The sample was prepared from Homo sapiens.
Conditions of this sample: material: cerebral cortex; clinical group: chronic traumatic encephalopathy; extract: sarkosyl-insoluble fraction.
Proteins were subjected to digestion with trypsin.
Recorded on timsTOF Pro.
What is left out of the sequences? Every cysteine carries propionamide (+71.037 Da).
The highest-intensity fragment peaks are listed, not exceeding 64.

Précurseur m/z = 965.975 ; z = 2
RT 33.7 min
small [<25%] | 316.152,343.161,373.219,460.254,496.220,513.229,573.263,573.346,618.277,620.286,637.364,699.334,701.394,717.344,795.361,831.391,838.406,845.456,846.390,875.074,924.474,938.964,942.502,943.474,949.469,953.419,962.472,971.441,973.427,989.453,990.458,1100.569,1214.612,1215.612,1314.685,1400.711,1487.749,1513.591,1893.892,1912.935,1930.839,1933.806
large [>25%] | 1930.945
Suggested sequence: SPASTSSVNGTPGSQLSTPR
Reliability: very strong, 99%
PTMs: none
Backbone bonds with an ion: 12 of 19
Protein's organism: Homo sapiens
Order not shown by the fragments: S1-A3, G10-T11, G13-S14, Q15-L16, T18-R20
Peak identities:
ion	m/z
b_4	343.161
y_3	373.219
y_4	460.254
b_6-H2O	513.229
b_7	618.277
b_8-H2O	699.334
y_6	701.394
b_8	717.344
b_9	831.391
y_17(2+)	838.406
y_8	845.456
y_9	942.502
b_11-H2O	971.441
b_11	989.453
y_11	1100.569
y_12	1214.612
y_12+i	1215.612
y_14	1400.711
y_15	1487.749
prec	1930.945